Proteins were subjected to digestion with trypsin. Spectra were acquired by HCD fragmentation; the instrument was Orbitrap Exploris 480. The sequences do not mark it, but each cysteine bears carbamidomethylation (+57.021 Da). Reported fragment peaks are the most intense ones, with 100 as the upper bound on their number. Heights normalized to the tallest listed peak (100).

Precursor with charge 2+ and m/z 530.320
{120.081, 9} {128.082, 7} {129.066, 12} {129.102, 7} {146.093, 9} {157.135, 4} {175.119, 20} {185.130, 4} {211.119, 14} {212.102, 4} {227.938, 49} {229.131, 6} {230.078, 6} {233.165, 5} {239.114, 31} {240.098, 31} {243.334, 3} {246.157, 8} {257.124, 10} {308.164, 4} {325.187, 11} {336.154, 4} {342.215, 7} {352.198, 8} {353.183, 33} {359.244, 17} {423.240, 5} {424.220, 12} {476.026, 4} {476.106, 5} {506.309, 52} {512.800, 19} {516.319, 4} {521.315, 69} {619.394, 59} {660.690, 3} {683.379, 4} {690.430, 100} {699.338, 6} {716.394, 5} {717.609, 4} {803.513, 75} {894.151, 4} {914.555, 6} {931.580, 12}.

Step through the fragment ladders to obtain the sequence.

Neutral mass 1058.625 Da (precursor m/z 530.320, 2+).

The y-ion series, read from the C-terminus, with a start of 19.018 (water plus a proton):
y1 175.119: +156.101 = R
y2 246.157: +71.038 = A
y3 359.244: +113.087 = L/I
y4 506.309: +147.065 = F
y5 619.394: +113.085 = L/I
y6 690.430: +71.036 = A
y7 803.513: +113.083 = L/I
y8 931.580: +128.067 = Q
Subtract the last y ion from the whole peptide (MH+): 128.05 = Q

The match is QQLALFLAR (calculated mass 1058.624 Da). The masses do not tell L from I, so that choice is not read from the ladders.

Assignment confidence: 99%
Labelled peaks: 175.119: y1, 246.157: y2, 359.244: y3, 506.309: y4, 619.394: y5, 690.430: y6, 803.513: y7, 931.580: y8, 257.124: b2, 914.555: y8-NH3, 239.114: b2-H2O, 240.098: b2-NH3, 352.198: b3-H2O, 353.183: b3-NH3, 423.240: b4-H2O, 424.220: b4-NH3, 229.131: a2, 342.215: a3, 521.315: precursor-H2O 2+, 157.135: LA-CO internal, 185.130: LA internal, 120.081: Imm-F